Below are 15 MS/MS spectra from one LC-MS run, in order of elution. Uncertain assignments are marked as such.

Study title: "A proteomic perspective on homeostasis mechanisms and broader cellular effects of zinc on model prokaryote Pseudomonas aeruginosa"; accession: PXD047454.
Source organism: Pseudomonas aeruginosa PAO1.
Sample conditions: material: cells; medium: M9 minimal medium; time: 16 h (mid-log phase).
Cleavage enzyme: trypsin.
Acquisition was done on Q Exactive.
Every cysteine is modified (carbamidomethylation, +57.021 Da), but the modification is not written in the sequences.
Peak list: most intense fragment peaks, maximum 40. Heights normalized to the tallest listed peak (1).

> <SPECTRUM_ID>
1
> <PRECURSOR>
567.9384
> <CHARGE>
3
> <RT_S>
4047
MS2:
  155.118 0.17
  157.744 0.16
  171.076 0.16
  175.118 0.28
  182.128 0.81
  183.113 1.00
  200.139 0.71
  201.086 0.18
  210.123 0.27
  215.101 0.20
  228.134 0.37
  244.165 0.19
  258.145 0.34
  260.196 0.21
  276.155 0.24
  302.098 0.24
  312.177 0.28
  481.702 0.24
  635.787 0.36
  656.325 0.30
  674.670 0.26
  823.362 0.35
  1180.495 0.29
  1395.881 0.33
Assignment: no peptide assigned

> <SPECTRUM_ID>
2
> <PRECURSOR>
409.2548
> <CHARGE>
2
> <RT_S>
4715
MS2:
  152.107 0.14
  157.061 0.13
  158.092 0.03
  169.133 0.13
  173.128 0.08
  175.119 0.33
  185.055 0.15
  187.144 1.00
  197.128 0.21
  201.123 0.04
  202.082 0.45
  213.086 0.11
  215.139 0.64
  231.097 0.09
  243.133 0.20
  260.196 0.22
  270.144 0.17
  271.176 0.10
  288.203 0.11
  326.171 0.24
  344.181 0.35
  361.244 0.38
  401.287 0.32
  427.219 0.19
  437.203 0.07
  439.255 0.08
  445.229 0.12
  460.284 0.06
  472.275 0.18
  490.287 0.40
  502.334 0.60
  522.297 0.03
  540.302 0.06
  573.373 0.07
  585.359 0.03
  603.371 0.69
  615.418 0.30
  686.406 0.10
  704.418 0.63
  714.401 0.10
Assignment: LTIETIK (0.90)
Mods: none
Monoisotopic mass: 816.4957 Da
Precursor mass error: -0.8 ppm
Explained intensity: 61%
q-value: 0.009
Source protein: Enoyl-[acyl-carrier-protein] reductase [NADH] (fabV, Q9HZP8)
Residues whose order the peaks leave open: I6-K7
Labelled peaks:
260.20: y2
361.24: y3
490.29: y4
603.37: y5
704.42: y6
215.14: b2
472.28: y4-18
585.36: y5-18
686.41: y6-18
197.13: b2-18
439.26: b4-18
540.30: b5-18
187.14: a2
213.09: internal ET-18
231.10: internal ET
243.13: internal IE
326.17: internal TIE-18
344.18: internal TIE
445.23: internal TIET

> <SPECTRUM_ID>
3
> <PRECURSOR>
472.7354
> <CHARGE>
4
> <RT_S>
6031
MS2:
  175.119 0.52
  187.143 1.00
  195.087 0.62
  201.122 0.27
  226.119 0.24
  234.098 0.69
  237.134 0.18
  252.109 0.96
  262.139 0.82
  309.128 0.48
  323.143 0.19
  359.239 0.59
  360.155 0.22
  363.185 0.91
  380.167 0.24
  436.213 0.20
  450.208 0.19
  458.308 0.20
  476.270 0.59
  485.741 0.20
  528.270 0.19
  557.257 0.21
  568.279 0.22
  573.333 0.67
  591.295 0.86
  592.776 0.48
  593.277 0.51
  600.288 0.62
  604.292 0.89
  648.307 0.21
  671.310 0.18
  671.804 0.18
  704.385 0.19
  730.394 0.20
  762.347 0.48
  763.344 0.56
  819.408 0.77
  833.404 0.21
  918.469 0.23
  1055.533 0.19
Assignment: no peptide assigned

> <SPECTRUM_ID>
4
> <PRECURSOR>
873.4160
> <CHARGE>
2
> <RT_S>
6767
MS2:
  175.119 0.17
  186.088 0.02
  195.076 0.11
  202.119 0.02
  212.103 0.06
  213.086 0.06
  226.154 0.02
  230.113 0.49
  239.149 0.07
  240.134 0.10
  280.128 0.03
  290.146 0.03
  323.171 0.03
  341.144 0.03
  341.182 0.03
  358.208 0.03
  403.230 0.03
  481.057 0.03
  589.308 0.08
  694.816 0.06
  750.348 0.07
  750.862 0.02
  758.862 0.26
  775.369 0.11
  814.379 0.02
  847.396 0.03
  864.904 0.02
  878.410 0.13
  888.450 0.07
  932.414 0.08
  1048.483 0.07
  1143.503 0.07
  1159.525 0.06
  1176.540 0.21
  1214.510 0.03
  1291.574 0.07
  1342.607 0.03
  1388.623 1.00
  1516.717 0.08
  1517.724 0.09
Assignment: unidentified

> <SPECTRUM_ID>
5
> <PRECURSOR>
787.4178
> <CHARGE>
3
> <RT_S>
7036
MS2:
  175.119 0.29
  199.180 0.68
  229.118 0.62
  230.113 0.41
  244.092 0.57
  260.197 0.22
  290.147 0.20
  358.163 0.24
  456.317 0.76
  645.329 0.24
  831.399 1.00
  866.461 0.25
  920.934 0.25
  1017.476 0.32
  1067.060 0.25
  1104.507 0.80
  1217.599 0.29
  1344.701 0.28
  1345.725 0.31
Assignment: no peptide assigned
Several fragments fit a peptide of similar m/z: VEELSWGEVGDQAR/2 at m/z 787.87, with y1 175.12, b2 229.12, b3 358.16, y6 645.33, y8 831.40, y9 1017.48, y10 1104.51, y11 1217.60

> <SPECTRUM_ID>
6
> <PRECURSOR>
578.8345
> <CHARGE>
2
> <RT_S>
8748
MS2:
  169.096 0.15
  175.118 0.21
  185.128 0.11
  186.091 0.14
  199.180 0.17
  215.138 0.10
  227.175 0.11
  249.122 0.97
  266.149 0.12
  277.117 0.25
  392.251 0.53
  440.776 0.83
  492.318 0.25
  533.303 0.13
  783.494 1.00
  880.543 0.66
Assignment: FEPPALLLEK (0.60)
Labelled peaks:
783.49: y7
392.25: y7(2+)
880.54: y8
440.78: y8(2+)
277.12: b2
249.12: a2
169.10: internal PA
185.13: internal AL
199.18: internal LL-28
227.18: internal LL
266.15: internal PPA
492.32: internal PPALL

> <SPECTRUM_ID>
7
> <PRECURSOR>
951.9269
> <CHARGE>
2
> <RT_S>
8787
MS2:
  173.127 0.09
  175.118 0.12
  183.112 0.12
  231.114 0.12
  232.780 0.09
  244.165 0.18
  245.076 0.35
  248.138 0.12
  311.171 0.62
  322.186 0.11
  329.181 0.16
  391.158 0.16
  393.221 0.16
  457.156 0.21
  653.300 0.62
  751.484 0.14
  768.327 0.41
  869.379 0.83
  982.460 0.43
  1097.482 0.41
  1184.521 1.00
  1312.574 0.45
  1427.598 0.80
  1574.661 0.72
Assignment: unassigned

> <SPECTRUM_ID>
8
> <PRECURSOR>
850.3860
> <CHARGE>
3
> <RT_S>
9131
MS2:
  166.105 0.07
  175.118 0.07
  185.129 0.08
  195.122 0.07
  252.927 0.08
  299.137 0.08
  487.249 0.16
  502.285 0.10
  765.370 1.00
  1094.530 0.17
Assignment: SKEDSFEM[Oxidation]EGTVVDTLPNTMFR (0.60)
Labelled peaks:
175.12: y1
765.37: y6
1094.53: y9

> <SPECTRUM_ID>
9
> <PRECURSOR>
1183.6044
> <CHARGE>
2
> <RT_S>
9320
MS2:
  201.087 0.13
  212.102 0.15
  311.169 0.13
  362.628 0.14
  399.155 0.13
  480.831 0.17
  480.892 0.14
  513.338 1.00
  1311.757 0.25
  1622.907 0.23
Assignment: ESEAVDNPNVAIGLESVEPGVLK (0.60)
Labelled peaks:
513.34: y5
1311.76: y13
399.16: b4-18
201.09: internal EA
212.10: internal NP
311.17: internal PNV

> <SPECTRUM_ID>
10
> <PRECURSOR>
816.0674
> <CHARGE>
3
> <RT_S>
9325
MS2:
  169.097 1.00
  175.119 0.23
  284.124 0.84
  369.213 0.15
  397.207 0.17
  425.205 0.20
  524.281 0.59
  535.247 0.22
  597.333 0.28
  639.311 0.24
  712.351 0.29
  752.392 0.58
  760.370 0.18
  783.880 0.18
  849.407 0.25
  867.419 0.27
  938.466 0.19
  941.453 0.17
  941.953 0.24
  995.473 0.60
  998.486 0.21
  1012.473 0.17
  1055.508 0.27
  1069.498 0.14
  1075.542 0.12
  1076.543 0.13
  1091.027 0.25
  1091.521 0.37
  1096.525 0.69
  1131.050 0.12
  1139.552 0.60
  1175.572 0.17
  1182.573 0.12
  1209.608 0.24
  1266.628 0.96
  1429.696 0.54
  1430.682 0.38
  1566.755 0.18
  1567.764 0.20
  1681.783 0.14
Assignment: no peptide assigned

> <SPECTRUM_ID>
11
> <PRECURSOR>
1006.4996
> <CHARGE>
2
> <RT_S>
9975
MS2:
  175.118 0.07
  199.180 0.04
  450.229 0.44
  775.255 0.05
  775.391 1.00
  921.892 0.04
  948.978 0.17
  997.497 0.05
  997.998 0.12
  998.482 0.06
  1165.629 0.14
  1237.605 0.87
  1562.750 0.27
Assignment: not identified

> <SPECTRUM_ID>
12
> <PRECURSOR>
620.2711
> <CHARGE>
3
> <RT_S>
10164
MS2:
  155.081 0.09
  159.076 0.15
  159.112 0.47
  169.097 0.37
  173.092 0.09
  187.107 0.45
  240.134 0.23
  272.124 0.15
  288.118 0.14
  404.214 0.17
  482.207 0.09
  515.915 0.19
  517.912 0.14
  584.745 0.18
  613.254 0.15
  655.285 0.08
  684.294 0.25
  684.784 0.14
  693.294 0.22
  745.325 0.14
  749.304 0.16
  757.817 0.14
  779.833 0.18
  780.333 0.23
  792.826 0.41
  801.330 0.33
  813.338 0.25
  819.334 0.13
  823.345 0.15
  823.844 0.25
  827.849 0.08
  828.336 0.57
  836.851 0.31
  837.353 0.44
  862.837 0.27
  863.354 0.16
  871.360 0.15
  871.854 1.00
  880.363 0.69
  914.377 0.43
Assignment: not identified

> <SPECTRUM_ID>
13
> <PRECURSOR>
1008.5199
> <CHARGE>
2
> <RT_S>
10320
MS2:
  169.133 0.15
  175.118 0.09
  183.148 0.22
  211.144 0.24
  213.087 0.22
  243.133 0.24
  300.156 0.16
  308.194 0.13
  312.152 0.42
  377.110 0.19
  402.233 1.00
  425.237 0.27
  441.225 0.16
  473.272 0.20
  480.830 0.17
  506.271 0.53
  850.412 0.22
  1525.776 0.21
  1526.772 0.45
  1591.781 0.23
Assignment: LPVDPWGNPYQYLAPGTK (0.60)
Labelled peaks:
402.23: y4
473.27: y5
1591.78: y14
211.14: b2
425.24: b4
183.15: a2
213.09: internal DP
312.15: internal PVD

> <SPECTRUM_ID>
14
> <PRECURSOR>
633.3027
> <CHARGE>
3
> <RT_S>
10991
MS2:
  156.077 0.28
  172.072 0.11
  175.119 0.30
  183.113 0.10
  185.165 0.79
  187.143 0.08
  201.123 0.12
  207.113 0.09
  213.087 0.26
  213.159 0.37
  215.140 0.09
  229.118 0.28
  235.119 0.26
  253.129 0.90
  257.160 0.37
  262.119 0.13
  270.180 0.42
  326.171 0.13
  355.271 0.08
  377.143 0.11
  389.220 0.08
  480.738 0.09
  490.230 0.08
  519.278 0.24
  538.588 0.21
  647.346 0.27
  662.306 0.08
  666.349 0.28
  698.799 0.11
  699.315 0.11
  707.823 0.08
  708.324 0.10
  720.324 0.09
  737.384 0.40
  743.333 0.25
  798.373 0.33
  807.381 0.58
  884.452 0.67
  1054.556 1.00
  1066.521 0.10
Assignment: not identified
Several fragments fit a peptide of similar m/z: VLGLFAFGDSLK/2 at m/z 633.86, with b2 213.16, b3 270.18, y5 519.28, y6 666.35, y7 737.38, y8 884.45, y10 1054.56

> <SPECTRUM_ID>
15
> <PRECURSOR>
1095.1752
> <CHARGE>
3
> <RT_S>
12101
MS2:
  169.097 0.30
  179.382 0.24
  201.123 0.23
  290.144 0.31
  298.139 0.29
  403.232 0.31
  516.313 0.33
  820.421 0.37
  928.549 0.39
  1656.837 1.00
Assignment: DCEEVGFLSQAYDLPAETSQDDLLALIDR (0.55)
Labelled peaks:
290.14: y2
403.23: y3
516.31: y4
928.55: y8
1656.84: y15
820.42: y15-17(2+)
169.10: internal PA
201.12: internal LS
298.14: internal PAE